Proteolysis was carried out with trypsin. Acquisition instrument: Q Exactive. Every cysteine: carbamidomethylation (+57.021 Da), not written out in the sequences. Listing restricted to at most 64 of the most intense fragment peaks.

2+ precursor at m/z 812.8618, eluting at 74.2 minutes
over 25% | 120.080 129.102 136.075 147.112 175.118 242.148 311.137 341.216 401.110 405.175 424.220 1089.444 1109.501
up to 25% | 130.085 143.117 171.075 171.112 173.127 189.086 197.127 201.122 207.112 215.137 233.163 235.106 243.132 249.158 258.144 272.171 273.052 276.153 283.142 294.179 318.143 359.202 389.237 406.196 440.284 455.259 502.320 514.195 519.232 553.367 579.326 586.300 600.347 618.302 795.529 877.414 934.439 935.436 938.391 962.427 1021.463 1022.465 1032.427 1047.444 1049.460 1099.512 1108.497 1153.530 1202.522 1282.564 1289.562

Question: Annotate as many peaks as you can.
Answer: {"120.080": "imm F", "129.102": "y1-H2O", "130.085": "y1-NH3", "147.112": "y1", "171.075": "b2-H2O", "189.086": "b2", "258.144": "internal-SIG", "318.143": "b3-H2O", "341.216": "y3", "405.175": "b4-H2O", "455.259": "y5", "586.300": "y6", "1032.427": "y10", "1089.444": "y11", "1202.522": "y12", "1289.562": "y13"}

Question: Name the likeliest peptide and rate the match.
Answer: TSFSIGSDDEMGGPPK, firm, 99%

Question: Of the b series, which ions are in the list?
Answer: b2.

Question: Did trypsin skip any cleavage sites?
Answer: None were missed.

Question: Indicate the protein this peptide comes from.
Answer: Rho GTPase-activating protein 35 (ARHGAP35, A0A671W3B9), residues 1197 to 1212.